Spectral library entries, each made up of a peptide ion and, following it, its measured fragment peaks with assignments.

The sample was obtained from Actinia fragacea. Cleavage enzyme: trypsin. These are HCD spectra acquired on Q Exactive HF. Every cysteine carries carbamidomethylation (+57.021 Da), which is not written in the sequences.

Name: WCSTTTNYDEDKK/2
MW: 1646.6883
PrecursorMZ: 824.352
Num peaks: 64
129.103 22 y1-H2O+
130.066 8
132.081 6
136.076 8 imm Y
141.728 5
147.113 13 y1+
158.060 8
159.092 78 imm W
170.060 11
172.072 8
187.087 5
204.114 17
216.098 5 int. TN
226.119 5
227.114 5
228.114 8
247.091 11
255.109 41
256.109 6
273.120 33
275.208 18 y2+
278.114 7 int. NY
302.096 10
319.123 25 a2+
326.183 6
330.091 11
331.177 6
343.141 9
347.118 34 b2+
354.177 20
377.182 6
390.234 7 y3+
407.156 8
434.150 5 b3+
501.266 5 y4-H2O+
519.278 11 y4+
590.274 15
622.281 7
634.306 15 y5+
638.293 22
661.307 7
693.323 12
713.301 5
722.803 5 y12-NH3++
731.313 14 y12++
775.354 5
776.344 5
797.363 9 y6+
801.844 5
807.389 5
815.839 10 parent-NH3++
816.340 15 parent-NH3++ iso1
876.396 8
911.410 18 y7+
1004.458 5
1012.456 23 y8+
1113.508 19 y9+
1214.551 25 y10+
1257.558 5
1258.551 7
1275.575 100
1283.567 8 y11-H2O+
1301.586 84 y11+
1461.615 15 y12+
ID confidence: 99%

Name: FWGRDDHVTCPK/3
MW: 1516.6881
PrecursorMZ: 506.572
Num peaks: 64
101.072 4
102.056 8
104.053 11
110.072 20 imm H
113.071 6
115.087 8
120.081 100 imm F
129.103 63 y1-H2O+
130.087 12 y1-NH3+
132.081 5
133.043 7 imm C(cam)
136.076 19
143.118 4
147.113 43 y1+
158.093 4
159.092 9 imm W
171.150 8
173.129 8 int. VT-CO
175.087 26
175.119 38
179.049 5
185.093 6
186.124 5
187.108 8
199.181 9
201.124 13 int. VT
204.135 19
215.140 5
219.150 17
226.119 5
226.155 9 y2-H2O+
242.187 7
244.166 43 y2+
247.145 43
249.124 4
253.094 5 int. DH
260.198 61
289.134 20
306.160 13 a2+
336.179 5
359.266 5
360.229 5
393.200 5
404.196 9 y3+
428.703 5 y7++
443.702 21
457.699 14 b7++
462.249 9
490.253 5
548.753 6 b9-H2O++
558.259 4
592.778 28 y10++
604.313 15 y5+
630.263 5
647.296 5
662.300 8 b5+
677.309 5 y11-NH3++
685.817 28 y11++
710.873 6
741.371 4 y6+
771.442 7
777.332 11 b6+
786.400 8
914.390 8 b7+
ID confidence: 99%

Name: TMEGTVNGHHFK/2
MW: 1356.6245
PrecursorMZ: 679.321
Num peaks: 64
101.071 4
102.056 6 imm E
104.053 5 imm M
110.072 6 imm H
129.103 40 y1-H2O+
130.087 6 y1-NH3+
136.076 4
147.113 11 y1+
157.098 71
175.119 6
185.092 4
205.101 100 a2+
210.327 5
233.096 47 b2+
240.135 18 int. GTV-H2O
258.145 4 int. GTV
261.091 6 int. ME
270.109 6 int. EGT-H2O
285.135 8 int. HF
288.119 4 int. EGT
289.162 10
294.182 17 y2+
351.167 5
362.139 7 b3+
369.178 8
387.188 9 int. EGTV
431.241 24 y3+
483.219 4
498.755 11 y9++
501.231 6
502.198 5 b5-H2O+
505.274 6
545.264 5
545.765 6
554.270 16 y10-H2O++
563.278 10 y10++
568.301 6 y4+
576.310 16
590.283 4
614.835 5
625.321 15 y5+
628.798 6 y11++
670.298 6
670.356 4
689.395 10
703.326 5
734.326 5
739.363 30 y6+
760.430 9
814.359 4
832.373 9
838.432 15 y7+
857.484 53
939.476 10 y8+
971.527 16
978.490 8 y9-H2O+
979.439 5
996.501 43 y9+
1089.517 4
1100.570 21
1107.532 19 y10-H2O+
1125.544 45 y10+
1127.448 7
1228.505 10
ID confidence: 99%